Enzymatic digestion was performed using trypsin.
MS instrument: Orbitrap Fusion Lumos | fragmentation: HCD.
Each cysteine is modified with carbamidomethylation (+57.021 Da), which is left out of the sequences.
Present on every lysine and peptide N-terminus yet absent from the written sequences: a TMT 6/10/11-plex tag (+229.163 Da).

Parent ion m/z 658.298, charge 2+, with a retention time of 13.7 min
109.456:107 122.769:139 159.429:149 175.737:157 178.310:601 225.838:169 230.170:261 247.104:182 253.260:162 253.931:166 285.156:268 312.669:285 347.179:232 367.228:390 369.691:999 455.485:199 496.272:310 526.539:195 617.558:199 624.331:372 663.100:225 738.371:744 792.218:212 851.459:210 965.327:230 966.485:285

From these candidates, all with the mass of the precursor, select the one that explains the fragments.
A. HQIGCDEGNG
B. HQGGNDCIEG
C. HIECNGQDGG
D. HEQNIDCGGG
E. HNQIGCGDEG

Pick D, HEQNIDCGGG. The counts of b and y ions that match are 2 for A, 1 for B, 1 for C, 6 for D and 1 for E.

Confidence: 99%
Assignments:
intact tag	230.170
b1	367.228
b2	496.272
b3	624.331
b4	738.371
b5	851.459
b6	966.485